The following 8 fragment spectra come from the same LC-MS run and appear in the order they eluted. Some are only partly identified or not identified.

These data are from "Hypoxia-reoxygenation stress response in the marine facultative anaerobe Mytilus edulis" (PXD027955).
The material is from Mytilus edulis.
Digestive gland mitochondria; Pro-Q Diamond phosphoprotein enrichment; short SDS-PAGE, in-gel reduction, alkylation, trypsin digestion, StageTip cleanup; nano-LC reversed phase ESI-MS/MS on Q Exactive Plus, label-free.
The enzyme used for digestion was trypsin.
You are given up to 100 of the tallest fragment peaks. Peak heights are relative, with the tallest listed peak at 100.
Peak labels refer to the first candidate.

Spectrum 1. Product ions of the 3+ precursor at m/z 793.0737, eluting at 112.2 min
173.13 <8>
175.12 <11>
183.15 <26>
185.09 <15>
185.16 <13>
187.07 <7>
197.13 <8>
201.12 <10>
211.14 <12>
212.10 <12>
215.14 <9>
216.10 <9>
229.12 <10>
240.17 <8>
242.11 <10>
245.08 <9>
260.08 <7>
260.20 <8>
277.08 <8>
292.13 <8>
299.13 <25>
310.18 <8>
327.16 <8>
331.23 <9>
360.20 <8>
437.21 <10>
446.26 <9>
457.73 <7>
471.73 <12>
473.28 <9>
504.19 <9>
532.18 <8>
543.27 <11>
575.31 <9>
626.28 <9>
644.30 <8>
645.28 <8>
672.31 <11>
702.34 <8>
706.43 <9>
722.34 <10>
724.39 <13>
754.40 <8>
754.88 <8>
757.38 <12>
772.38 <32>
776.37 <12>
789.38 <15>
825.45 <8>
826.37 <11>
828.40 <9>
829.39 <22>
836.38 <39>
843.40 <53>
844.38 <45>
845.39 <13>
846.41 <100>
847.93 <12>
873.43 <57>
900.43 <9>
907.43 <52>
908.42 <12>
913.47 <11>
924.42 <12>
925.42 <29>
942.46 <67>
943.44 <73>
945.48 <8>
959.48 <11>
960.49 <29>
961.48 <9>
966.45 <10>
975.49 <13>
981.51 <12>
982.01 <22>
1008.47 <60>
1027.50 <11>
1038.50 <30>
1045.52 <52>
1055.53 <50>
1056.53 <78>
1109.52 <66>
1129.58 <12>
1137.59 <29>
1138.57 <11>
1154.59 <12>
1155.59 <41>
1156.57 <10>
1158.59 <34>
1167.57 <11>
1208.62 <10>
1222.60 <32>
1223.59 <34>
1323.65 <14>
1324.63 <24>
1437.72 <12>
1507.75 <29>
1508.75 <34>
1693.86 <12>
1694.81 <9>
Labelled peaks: nothing assigned
Best hit: not identified

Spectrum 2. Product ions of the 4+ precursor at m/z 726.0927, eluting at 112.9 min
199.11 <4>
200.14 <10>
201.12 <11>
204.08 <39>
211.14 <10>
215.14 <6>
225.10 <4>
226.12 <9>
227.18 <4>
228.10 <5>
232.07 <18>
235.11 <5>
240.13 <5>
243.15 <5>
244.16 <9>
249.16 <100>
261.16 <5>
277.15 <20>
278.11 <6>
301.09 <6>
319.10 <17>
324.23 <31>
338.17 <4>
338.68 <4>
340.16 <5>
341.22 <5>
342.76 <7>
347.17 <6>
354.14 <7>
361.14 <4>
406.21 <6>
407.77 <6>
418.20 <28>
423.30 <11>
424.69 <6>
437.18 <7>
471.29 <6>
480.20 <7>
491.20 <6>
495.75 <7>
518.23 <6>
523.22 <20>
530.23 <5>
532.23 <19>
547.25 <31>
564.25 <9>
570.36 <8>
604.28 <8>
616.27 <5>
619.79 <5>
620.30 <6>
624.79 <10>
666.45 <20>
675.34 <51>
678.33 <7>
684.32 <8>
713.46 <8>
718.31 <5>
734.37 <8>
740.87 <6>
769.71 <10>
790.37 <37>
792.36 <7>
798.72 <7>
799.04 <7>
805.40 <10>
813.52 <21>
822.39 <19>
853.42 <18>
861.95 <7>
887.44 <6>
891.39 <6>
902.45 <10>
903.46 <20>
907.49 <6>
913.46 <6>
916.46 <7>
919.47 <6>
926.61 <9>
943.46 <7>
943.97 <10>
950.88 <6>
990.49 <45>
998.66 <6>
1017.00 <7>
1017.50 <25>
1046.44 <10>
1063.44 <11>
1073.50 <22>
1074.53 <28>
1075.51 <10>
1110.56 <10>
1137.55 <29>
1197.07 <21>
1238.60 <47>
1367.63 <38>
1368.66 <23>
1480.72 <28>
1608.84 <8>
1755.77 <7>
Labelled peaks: 347.17 = y3 | 418.20 = y4 | 547.25 = y5 | 675.34 = y6 | 338.17 = y6 2+ | 790.37 = y7 | 903.46 = y8 | 990.49 = y9 | 495.75 = y9 2+ | 1137.55 = y10 | 1238.60 = y11 | 619.79 = y11 2+ | 1367.63 = y12 | 684.32 = y12 2+ | 1480.72 = y13 | 740.87 = y13 2+ | 1608.84 = y14 | 861.95 = y15 2+ | 943.46 = y16 2+ | 1017.00 = y17 2+ | 678.33 = y17 3+ | 1074.53 = y18 2+ | 1197.07 = y21 2+ | 277.15 = b2 | 437.18 = b3 | 853.42 = y15-NH3 2+ | 249.16 = a2 | 201.12 = internal SL | 204.08 = internal C(cam)A-CO | 232.07 = internal C(cam)A | 235.11 = internal FS | 243.15 = internal NK | 278.11 = internal YN | 301.09 = internal C(cam)AS-H2O | 319.10 = internal C(cam)AS | 361.14 = internal SSAD | 406.21 = internal YNK | 620.30 = y11 2+ iso1 | 1017.50 = y17 2+ iso1
Best hit: YLC(cam)ASSADFYNKLETFSLDKEAGDR selected as M+1
Confidence: 0.99
Monoisotopic mass: 2899.3334 Da; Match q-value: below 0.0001

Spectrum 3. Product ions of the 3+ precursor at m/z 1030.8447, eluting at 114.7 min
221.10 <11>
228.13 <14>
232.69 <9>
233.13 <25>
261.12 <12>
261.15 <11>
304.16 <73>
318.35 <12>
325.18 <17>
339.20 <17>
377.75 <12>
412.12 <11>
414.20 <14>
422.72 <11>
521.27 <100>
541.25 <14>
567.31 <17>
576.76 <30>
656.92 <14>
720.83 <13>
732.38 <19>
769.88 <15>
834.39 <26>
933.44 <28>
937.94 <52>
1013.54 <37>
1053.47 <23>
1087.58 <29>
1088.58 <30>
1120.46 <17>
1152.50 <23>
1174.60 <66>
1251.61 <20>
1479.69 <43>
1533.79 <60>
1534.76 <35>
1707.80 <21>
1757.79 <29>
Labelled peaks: 261.15 = y2 | 521.27 = y4 | 1087.58 = y10 | 1174.60 = y11 | 1533.79 = y14 | 228.13 = b2 | 541.25 = b10 2+ | 1152.50 = b11 | 576.76 = b11 2+ | 1479.69 = y28-H2O 2+ | 732.38 = b7-H2O | 233.13 = internal PY-CO | 261.12 = internal PY | 339.20 = internal PGAL | 567.31 = internal PGALLD
Best hit: INNAHSIGC(cam)NAVSFAPYVSPGALLDPYNK selected as M+1
Confidence: 0.90
Monoisotopic mass: 3088.5077 Da; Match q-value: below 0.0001

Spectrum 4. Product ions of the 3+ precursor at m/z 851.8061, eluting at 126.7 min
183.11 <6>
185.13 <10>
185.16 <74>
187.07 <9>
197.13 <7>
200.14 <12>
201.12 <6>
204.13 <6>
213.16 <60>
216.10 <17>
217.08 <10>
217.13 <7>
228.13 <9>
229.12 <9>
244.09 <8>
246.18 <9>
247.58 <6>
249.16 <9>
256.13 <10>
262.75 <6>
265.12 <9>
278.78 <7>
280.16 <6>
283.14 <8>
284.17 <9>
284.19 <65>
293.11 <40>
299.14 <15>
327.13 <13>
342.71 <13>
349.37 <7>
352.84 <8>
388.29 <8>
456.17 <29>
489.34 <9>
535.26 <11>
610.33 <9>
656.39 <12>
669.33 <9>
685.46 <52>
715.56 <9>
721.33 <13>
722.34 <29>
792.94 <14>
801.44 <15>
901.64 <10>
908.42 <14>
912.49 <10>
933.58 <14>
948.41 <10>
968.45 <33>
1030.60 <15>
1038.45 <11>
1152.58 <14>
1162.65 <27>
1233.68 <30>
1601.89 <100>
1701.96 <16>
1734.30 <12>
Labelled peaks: 388.29 = y3 | 489.34 = y4 | 685.46 = y6 | 933.58 = y8 | 1162.65 = y10 | 1233.68 = y11 | 1601.89 = y15 | 801.44 = y15 2+ | 213.16 = b2 | 284.19 = b3 | 1030.60 = y9-H2O | 792.94 = y15-NH3 2+ | 185.16 = a2 | 183.11 = internal SL-H2O | 185.13 = internal IA | 197.13 = internal VP | 201.12 = internal SL | 217.08 = internal DT | 229.12 = internal EV | 256.13 = internal PAS | 265.12 = internal YE-CO | 293.11 = internal YE | 299.14 = internal YY-CO | 327.13 = internal YY | 456.17 = internal YYE
Best hit: VIALYYEVPASLANDTFPVTLKK selected as M+1
Confidence: 0.90
Monoisotopic mass: 2551.3938 Da; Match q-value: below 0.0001

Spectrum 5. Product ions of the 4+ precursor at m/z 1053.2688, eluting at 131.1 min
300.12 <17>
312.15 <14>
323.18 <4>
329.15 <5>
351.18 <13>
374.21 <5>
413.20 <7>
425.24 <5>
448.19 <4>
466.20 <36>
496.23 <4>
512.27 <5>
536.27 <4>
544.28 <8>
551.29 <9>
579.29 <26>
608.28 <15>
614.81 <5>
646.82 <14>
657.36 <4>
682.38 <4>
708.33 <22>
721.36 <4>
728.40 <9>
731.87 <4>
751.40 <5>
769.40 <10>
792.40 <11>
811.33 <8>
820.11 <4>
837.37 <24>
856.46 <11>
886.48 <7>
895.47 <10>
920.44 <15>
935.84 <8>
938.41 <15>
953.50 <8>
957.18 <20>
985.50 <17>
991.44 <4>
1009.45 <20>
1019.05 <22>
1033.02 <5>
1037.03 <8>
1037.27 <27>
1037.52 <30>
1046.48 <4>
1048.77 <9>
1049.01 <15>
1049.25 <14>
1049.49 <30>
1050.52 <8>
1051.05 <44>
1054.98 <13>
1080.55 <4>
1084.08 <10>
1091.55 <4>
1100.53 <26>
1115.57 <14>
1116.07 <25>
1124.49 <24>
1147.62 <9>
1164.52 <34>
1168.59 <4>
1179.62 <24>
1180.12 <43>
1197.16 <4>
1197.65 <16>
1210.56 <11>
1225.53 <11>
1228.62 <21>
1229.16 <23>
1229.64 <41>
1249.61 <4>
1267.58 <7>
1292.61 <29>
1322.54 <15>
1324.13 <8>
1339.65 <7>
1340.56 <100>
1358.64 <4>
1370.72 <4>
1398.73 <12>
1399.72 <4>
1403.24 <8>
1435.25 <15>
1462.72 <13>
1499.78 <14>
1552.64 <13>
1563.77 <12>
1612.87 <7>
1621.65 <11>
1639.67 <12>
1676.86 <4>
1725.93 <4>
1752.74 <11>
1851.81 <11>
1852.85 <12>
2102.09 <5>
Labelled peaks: 374.21 = y3 | 608.28 = y5 | 721.36 = y6 | 792.40 = y7 | 1049.49 = y9 | 1164.52 = y10 | 1292.61 = y11 | 646.82 = y11 2+ | 1462.72 = y13 | 731.87 = y13 2+ | 1563.77 = y14 | 1676.86 = y15 | 895.47 = y16 2+ | 1051.05 = y19 2+ | 1115.57 = y20 2+ | 1179.62 = y21 2+ | 1229.16 = y22 2+ | 886.48 = y24 3+ | 1435.25 = y26 2+ | 957.18 = y26 3+ | 351.18 = b4 | 466.20 = b5 | 579.29 = b6 | 708.33 = b7 | 837.37 = b8 | 938.41 = b9 | 1009.45 = b10 | 1124.49 = b11 | 1225.53 = b12 | 1340.56 = b13 | 1552.64 = b15 | 1639.67 = b16 | 1752.74 = b17 | 1851.81 = b18 | 1054.98 = b20 2+ | 1210.56 = b23 2+ | 544.28 = y5-CH4SO | 657.36 = y6-CH4SO | 728.40 = y7-CH4SO | 856.46 = y8-CH4SO | 985.50 = y9-CH4SO | 1100.53 = y10-CH4SO | 1228.62 = y11-CH4SO | 614.81 = y11-CH4SO 2+ | 1398.73 = y13-CH4SO | 1499.78 = y14-CH4SO | 1612.87 = y15-CH4SO | 1019.05 = y19-CH4SO 2+ | 1147.62 = y21-CH4SO 2+ | 1197.16 = y22-CH4SO 2+ | 1403.24 = y26-CH4SO 2+ | 448.19 = b5-H2O | 991.44 = b10-H2O | 496.23 = b10-H2O 2+ | 1322.54 = b13-H2O | 1621.65 = b16-H2O | 811.33 = b16-H2O 2+ | 1046.48 = b20-NH3 2+ | 323.18 = a4 | 551.29 = a6 | 1048.77 = prec-NH3 4+ | 300.12 = internal PDS | 312.15 = internal PVD | 329.15 = internal EQA | 413.20 = internal PDSI | 425.24 = internal PVDI | 512.27 = internal PDSIV | 1116.07 = y20 2+ iso1 | 1180.12 = y21 2+ iso1 | 1197.65 = y22-CH4SO 2+ iso1
Best hit: HGGVDIEETADTDPDSIVKEPVDILTGIKDEQALSM(ox)AQR selected as M+1
Confidence: 0.99
Monoisotopic mass: 4208.0431 Da; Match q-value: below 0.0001

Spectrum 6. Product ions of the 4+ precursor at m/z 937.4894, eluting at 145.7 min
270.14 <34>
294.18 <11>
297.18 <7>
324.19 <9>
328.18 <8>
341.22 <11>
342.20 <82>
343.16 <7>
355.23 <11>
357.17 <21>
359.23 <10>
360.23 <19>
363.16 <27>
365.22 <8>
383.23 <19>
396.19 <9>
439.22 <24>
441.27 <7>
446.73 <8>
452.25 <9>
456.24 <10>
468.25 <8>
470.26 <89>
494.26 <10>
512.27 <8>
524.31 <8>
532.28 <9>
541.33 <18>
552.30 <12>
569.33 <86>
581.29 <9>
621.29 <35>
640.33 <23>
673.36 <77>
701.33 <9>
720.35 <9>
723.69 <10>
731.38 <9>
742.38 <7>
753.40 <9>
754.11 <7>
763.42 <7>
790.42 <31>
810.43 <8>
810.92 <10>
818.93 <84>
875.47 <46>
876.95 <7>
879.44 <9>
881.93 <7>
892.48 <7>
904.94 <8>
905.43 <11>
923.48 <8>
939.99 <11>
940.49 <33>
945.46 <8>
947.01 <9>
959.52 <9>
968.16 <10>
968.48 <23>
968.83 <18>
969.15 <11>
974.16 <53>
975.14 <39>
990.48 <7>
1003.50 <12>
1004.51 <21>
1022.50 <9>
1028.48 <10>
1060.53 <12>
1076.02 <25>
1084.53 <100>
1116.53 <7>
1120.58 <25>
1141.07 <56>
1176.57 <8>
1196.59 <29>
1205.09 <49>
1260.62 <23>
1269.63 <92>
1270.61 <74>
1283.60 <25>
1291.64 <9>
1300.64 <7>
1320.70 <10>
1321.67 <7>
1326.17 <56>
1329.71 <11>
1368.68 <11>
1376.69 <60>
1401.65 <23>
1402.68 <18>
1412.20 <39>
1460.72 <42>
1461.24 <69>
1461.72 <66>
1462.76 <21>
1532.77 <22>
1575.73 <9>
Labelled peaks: 763.42 = y6 | 892.48 = y7 | 446.73 = y7 2+ | 673.36 = y12 2+ | 790.42 = y14 2+ | 818.93 = y15 2+ | 875.47 = y16 2+ | 939.99 = y17 2+ | 1004.51 = y18 2+ | 1084.53 = y19 2+ | 1141.07 = y20 2+ | 1205.09 = y21 2+ | 1269.63 = y22 2+ | 1326.17 = y23 2+ | 1376.69 = y24 2+ | 1412.20 = y25 2+ | 1460.72 = y26 2+ | 974.16 = y26 3+ | 1532.77 = y28 2+ | 342.20 = b3 | 470.26 = b4 | 569.33 = b5 | 1076.02 = y19-NH3 2+ | 1196.59 = y21-NH3 2+ | 1260.62 = y22-H2O 2+ | 324.19 = b3-H2O | 452.25 = b4-H2O | 552.30 = b5-NH3 | 1320.70 = b13-NH3 | 1291.64 = b24-NH3 2+ | 541.33 = a5 | 270.14 = internal PAT | 341.22 = internal LQV | 355.23 = internal LLQ | 357.17 = internal SPAT | 383.23 = internal PATL | 512.27 = internal PATLE | 640.33 = internal PATLEQ | 940.49 = y17 2+ iso1
Best hit: DLLQVIGSPATLEQIC(cam)EEIGPHPTAAIESTPFRR selected as M+1
Confidence: 0.99
Monoisotopic mass: 3744.9145 Da; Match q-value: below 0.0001

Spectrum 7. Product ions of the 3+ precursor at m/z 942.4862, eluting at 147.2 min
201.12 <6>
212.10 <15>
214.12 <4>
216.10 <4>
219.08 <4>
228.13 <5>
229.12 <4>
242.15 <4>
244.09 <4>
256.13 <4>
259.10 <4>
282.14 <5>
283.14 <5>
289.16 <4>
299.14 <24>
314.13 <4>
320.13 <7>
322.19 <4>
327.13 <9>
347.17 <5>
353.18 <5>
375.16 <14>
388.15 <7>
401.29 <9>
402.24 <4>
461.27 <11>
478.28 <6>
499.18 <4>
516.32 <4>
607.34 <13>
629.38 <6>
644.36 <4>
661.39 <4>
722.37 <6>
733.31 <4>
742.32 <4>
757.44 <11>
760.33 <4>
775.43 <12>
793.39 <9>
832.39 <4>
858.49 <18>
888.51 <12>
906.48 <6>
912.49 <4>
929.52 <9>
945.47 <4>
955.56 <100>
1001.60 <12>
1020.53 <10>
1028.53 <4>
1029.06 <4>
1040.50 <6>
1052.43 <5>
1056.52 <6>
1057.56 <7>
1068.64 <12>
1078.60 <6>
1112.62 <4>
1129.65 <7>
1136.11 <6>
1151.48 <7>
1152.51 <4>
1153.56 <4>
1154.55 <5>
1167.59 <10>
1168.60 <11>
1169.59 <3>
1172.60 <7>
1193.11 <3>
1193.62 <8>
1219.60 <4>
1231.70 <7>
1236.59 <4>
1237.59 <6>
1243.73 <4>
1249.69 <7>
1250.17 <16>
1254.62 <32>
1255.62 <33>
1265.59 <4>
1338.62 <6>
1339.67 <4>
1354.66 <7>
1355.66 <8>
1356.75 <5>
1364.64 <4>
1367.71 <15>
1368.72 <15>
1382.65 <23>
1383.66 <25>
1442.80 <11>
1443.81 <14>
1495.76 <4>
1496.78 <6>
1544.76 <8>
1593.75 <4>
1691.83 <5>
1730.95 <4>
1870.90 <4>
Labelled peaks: 401.29 = y3 | 516.32 = y4 | 644.36 = y5 | 858.49 = y7 | 955.56 = y8 | 478.28 = y8 2+ | 1068.64 = y9 | 1231.70 = y10 | 1443.81 = y12 | 1029.06 = y17 2+ | 1078.60 = y18 2+ | 1136.11 = y19 2+ | 1193.62 = y20 2+ | 1250.17 = y21 2+ | 327.13 = b2 | 1153.56 = b9 | 1254.62 = b10 | 1382.65 = b11 | 1870.90 = b15 | 1020.53 = y17-NH3 2+ | 1236.59 = b10-H2O | 1237.59 = b10-NH3 | 1364.64 = b11-H2O | 299.14 = a2 | 1354.66 = a11 | 1255.62 = b10 iso1 | 1355.66 = a11 iso1 | 1383.66 = b11 iso1
Best hit: YYLDDVDRLTQPN(deam)YLPTLQDILR
Confidence: 0.85
Lower-ranked matches: YYLDDVDRLTQ(deam)PNYLPTLQDILR (0.10)
The peaks do not settle the modification site.
Monoisotopic mass: 2824.4283 Da; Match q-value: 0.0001

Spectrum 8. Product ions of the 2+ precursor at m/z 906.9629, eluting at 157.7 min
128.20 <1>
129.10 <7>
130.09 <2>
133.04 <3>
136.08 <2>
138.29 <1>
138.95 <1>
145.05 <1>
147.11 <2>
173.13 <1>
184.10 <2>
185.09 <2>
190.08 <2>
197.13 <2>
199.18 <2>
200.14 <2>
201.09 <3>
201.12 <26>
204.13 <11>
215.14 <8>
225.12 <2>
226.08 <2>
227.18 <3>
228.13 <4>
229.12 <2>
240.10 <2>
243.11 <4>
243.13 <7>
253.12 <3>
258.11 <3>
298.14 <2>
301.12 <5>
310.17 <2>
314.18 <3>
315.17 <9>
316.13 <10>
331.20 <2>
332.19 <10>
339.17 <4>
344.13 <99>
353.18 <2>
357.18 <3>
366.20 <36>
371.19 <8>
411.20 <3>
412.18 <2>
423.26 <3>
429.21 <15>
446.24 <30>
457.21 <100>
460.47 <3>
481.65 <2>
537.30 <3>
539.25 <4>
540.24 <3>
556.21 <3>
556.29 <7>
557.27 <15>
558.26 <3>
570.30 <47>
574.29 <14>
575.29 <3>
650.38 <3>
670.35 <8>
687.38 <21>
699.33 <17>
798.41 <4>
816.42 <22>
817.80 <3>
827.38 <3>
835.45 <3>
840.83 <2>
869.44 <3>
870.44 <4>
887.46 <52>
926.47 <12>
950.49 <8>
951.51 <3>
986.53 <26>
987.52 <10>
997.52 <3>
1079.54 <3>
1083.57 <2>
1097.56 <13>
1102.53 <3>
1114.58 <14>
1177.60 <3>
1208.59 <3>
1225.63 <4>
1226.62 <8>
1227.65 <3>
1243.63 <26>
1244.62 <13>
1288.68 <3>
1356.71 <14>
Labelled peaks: nothing assigned
Best hit: unidentified